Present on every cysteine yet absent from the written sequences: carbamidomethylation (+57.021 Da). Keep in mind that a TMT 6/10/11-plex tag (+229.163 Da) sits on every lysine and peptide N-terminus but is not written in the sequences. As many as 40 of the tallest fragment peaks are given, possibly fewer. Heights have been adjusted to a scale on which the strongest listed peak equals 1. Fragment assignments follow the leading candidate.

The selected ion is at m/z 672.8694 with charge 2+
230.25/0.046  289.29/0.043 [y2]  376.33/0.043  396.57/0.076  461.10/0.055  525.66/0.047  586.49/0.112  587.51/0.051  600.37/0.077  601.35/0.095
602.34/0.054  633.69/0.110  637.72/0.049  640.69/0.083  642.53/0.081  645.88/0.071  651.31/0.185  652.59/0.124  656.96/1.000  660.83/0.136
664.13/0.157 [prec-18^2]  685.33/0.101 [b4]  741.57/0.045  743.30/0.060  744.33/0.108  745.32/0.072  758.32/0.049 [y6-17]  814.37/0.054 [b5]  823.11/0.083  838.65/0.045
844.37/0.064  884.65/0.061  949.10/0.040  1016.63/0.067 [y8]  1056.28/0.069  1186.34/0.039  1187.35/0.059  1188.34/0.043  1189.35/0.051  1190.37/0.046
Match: VLQDELENR
Estimated confidence: 90%
PTMs: only the fixed ones | Calculated mass: 1343.7248 Da | Matched intensity: 12% | Bond coverage: 4 of 8 | Protein: Centrosomal protein of 112 kDa (CEP112, Q8N8E3) | Residues: 870-878 | Species: Homo sapiens | Neutral mass: 1343.724 Da

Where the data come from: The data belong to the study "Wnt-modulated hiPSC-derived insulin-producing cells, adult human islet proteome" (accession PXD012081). The sample under study is from Homo sapiens. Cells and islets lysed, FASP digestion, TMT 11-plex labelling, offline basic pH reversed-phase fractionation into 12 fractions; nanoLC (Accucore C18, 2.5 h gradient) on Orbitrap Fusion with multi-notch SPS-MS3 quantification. Sample conditions: run type: fraction series; material: hiPSC-derived pancreatic endocrine cells and adult pancreatic islets (mixed in TMT pool); extract: basic pH reversed-phase peptide fraction. Proteins were proteolysed with trypsin. Tandem mass spectra were obtained on Orbitrap Fusion by means of CID fragmentation. Fragment masses are of low resolution, good to about 0.5 m/z.